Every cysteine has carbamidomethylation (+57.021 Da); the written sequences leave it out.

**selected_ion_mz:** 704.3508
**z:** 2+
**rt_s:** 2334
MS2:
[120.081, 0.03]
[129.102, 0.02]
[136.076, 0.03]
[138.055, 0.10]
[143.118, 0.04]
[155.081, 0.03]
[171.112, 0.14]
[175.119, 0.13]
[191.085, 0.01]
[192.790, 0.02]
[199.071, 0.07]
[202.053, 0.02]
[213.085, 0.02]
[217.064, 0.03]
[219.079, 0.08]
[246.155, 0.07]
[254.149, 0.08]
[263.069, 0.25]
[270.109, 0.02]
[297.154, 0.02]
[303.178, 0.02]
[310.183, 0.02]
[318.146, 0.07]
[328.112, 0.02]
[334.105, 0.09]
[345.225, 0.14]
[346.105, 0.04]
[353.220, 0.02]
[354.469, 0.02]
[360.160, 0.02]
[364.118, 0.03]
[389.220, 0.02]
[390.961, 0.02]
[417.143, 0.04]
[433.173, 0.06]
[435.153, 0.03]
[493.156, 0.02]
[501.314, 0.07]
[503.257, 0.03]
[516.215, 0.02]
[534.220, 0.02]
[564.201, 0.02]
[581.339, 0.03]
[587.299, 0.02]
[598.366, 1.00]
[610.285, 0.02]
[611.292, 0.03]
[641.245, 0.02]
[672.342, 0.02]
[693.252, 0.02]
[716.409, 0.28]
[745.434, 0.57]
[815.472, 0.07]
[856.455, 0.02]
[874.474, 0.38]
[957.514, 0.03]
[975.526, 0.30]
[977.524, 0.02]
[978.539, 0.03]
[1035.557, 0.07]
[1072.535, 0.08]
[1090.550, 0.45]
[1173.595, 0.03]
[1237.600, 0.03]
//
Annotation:
mz,ion
175.119,y1 +R
246.155,y2 +A
345.225,y3 +V
501.314,y5 +GV
598.366,y6 +P
745.434,y7 +F
874.474,y8 +E
975.526,y9 +T
1090.550,y10 +D
1237.600,y11 +M(+15.99)
171.112,b2 +VA
318.146,b3 +M(+15.99)
433.173,b4 +D
534.220,b5 +T
581.339,y6-NH3
856.455,y8-H2O
957.514,y9-H2O
1072.535,y10-H2O
1173.595,y11-CH4SO
610.285,y11-H2O++
254.149,b3-CH4SO
516.215,b5-H2O
143.118,a2
155.081,int. PG
191.085,int. AM(+15.99)-CO
219.079,int. AM(+15.99)
263.069,int. M(+15.99)D
334.105,int. AM(+15.99)D
346.105,int. M(+15.99)DT-H2O
353.220,int. PGVV
364.118,int. M(+15.99)DT
435.153,int. AM(+15.99)DT
493.156,int. M(+15.99)DTE
120.081,imm F
ID: VAM(+15.99)DTEFPGVVAR (confidence 99%)
Molecular formula: C61H98N16O20S; Monoisotopic mass: 1406.6864 Da; Mass error: +0.5 ppm; Cleavages seen: 10 of 12; Species: Homo sapiens; Neutral mass: 1406.687 Da; Order taken from the database: V1-A2, G9-V10

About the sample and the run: Sample origin: Homo sapiens. Frag. method: HCD.